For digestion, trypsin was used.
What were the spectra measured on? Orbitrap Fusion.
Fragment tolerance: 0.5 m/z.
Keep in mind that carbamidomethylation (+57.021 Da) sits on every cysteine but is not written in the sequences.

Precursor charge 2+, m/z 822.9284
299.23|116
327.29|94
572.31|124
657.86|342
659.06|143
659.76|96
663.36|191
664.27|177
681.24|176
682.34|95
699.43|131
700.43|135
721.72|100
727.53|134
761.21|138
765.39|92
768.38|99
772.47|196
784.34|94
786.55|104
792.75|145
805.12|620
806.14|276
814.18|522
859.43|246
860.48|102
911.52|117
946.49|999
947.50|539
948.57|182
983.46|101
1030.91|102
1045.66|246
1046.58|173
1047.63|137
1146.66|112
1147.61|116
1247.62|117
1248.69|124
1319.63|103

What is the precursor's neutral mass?
Neutral mass: 1643.842 Da; formula: (m/z − 1.00728) × 2.

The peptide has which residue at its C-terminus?
The residue is lysine (K).

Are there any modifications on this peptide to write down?
Negative.

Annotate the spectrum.
y7 (772.47), y8 +S (859.43), y9 +S (946.49), y10 +V (1045.66), y11 +T (1146.66), y12 +T (1247.62), y13^2 +A (659.76), b6 (699.43), b6-H2O (681.24), b7-H2O (768.38), a2 (299.23), a5 (572.31), parent-H2O^2 (814.18), b6-H2O 13C (682.34), y8 13C (860.48), y9 13C (947.50), y10 13C (1046.58)

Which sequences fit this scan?
YYATTVSSLNDVLAK
Reliability: 0.99